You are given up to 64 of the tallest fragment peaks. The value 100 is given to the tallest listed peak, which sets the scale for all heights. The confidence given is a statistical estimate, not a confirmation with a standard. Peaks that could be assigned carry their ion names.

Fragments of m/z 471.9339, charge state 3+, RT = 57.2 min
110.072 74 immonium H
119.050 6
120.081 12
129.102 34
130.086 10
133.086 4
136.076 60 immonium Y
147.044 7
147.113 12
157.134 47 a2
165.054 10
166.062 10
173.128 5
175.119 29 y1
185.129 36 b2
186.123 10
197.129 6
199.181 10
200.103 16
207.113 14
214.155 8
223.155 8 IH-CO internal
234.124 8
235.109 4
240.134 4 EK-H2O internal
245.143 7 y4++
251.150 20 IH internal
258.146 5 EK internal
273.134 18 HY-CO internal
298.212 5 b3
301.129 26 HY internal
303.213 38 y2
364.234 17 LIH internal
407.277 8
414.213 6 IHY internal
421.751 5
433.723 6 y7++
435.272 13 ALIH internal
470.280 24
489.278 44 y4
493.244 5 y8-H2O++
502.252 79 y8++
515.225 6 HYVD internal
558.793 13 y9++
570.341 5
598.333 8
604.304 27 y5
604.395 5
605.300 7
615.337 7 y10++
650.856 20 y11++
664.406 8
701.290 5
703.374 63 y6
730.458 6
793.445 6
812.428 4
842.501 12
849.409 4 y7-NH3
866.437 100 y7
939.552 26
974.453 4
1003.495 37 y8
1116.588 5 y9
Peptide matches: {"IALIHYVDGEKR": "99%"}
Molecular formula: C64H104N18O18; Matched intensity: 72%; Bond coverage: 10 of 11; Taxon: Helicobacter cinaedi

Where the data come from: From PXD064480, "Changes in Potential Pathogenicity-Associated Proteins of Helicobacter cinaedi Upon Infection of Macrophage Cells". Source species: Helicobacter cinaedi CCUG 18818 = ATCC BAA-847. Proteome of Helicobacter cinaedi strain BAA-847 was profiled under standard culture conditions and after 24 h infection of M1-type macrophages derived from donor blood, to find proteins linked to pathogenicity and foam cell formation. Sample conditions: strain: ATCC BAA-847. Proteolysis was carried out with trypsin. Acquisition instrument: Q Exactive HF.